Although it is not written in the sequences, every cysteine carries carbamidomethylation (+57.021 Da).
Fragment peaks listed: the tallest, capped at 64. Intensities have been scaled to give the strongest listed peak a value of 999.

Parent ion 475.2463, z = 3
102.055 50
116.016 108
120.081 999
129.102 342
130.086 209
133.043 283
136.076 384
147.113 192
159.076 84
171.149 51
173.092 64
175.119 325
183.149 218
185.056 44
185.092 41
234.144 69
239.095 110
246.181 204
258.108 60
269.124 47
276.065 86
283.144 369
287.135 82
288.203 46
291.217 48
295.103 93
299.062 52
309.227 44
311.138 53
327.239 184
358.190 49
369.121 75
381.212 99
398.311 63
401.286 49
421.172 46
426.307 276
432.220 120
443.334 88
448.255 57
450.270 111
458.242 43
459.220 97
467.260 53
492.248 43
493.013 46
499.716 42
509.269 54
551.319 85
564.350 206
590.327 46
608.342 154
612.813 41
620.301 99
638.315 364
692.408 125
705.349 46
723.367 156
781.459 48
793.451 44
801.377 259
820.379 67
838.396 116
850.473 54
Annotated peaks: 120.081: Imm-F; 129.102: y(1)-18; 130.086: y(1)-17; 133.043: Imm-C(cam); 147.113: y(1); 246.181: y(2); 309.227: b(3)-18; 327.239: b(3); 398.311: a(4); 426.307: b(4); 450.270: y(4); 458.242: internal-VVVC; 499.716: y(9)^2+; 551.319: y(5); 590.327: y(6)-18; 608.342: y(6); 723.367: y(7); 820.379: y(8)-18; 838.396: y(8)
What it could be:
1) KVVVCDN(deam)GTGFVK | very strong, 99%
Elemental formula: C62H102N16O20S
Precursor error: -0.4 ppm
Cleavages seen: 9 of 12
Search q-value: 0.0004
Species: Homo sapiens
Observed mass: 1422.717 Da
Order not fixed by the main ion series: K1-V3, G10-F11

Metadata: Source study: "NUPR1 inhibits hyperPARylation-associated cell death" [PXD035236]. Species of origin: Homo sapiens. Proteins were cut into peptides with trypsin. The peptide ions were fragmented by HCD; the mass spectrometer was Q Exactive Plus.